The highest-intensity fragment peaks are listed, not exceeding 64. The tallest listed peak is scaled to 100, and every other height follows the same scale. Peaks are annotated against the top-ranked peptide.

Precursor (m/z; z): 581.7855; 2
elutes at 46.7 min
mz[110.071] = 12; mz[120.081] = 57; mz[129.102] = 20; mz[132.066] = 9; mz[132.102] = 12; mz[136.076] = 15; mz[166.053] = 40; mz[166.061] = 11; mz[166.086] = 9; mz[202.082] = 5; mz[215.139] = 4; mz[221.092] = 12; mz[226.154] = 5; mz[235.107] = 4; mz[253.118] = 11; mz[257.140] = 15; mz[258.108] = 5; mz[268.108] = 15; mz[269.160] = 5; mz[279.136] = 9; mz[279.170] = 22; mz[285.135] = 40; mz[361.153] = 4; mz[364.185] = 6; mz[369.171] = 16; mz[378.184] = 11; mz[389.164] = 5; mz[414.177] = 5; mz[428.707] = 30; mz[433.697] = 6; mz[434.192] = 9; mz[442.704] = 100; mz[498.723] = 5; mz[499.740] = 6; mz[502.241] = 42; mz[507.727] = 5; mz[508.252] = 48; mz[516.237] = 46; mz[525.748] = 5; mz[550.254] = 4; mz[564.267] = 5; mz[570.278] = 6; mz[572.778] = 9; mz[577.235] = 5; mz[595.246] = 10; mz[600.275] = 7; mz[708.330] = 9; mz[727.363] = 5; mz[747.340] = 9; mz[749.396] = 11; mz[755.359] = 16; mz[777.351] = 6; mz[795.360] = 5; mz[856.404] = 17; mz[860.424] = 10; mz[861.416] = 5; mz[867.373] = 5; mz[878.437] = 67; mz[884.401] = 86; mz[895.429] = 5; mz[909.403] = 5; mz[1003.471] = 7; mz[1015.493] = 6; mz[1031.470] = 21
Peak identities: 132.102 -> y1 +L | 279.170 -> y2 +F | 749.396 -> y6 | 878.437 -> y7 +E | 1015.493 -> y8 +H | 508.252 -> y8^2 | 285.135 -> b2 +FH | 414.177 -> b3 +E | 570.278 -> b4 +R | 755.359 -> b6 +GQ | 378.184 -> b6^2 | 884.401 -> b7 +E | 442.704 -> b7^2 | 1031.470 -> b8 +F | 516.237 -> b8^2 | 860.424 -> y7-H2O | 861.416 -> y7-NH3 | 499.740 -> y8-NH3^2 | 867.373 -> b7-NH3 | 433.697 -> b7-H2O^2 | 434.192 -> b7-NH3^2 | 507.727 -> b8-NH3^2 | 257.140 -> a2 | 727.363 -> a6 | 856.404 -> a7 | 1003.471 -> a8 | 572.778 -> precursor-H2O^2 | 258.108 -> QE internal | 110.071 -> immonium H | 120.081 -> immonium F
ID: FHERGQEFL
Certainty: very high
Molecular formula: C53H75N15O15 | Matched intensity: 65% | Backbone bonds with an ion: 7 of 8 | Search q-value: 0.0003 | Protein's organism: Homo sapiens | Observed mass: 1161.556 Da

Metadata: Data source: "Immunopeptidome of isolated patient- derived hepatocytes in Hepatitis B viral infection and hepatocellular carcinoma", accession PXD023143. This one is from Homo sapiens. Sample conditions: extract: HLA-I bound peptides (immunoprecipitation). Was there a digestion step? No, the peptides were measured without protease treatment. MS/MS on Orbitrap Fusion Lumos, fragmentation by HCD.